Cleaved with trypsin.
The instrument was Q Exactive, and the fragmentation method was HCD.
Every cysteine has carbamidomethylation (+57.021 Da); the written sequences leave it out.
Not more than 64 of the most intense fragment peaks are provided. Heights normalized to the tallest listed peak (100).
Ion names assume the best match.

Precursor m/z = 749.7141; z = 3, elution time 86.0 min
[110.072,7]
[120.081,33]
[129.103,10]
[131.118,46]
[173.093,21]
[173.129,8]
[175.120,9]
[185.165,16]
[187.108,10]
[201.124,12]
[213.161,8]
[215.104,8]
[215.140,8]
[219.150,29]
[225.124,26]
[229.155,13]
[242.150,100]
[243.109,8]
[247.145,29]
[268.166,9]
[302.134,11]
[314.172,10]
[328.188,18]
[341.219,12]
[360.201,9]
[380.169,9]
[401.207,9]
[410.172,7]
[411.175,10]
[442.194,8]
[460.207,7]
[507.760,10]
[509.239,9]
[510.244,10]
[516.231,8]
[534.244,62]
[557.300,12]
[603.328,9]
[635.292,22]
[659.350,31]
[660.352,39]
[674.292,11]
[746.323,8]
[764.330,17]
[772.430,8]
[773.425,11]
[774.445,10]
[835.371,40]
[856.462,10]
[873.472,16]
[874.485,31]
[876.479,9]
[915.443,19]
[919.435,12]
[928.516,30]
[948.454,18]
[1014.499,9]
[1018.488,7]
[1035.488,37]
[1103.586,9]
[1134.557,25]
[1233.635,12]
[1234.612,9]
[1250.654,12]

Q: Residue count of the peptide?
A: Peptide length = 22 residues.

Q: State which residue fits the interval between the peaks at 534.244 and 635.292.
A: The residue matching the gap of 101.048 is threonine (T), residue mass 101.048.

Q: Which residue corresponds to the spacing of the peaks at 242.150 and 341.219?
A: The gap amounts to 99.069; the matching residue is valine (V) at residue mass 99.068.

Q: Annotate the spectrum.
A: H immonium (110.072) | internal SL-CO (173.129) | internal SV (187.108) | internal SL (201.124) | internal VD (215.104) | b2-NH3 (225.124) | b2 (242.150) | y2 (243.109) | internal VDS (302.134) | internal VDV (314.172) | b3 (341.219) | y3 (380.169) | internal SVDV (401.207) | y10-H2O²⁺ (509.239) | y5-H2O (516.231) | y5 (534.244) | y6 (635.292) | y7-H2O (746.323) | y7 (764.330) | y8 (835.371) | b9 (915.443) | y9 (948.454) | y10 (1035.488) | y11 (1134.557) | y12 (1233.635)

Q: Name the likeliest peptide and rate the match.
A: LQVDSASVDVVVSLAETPGHHS
How sure: near certain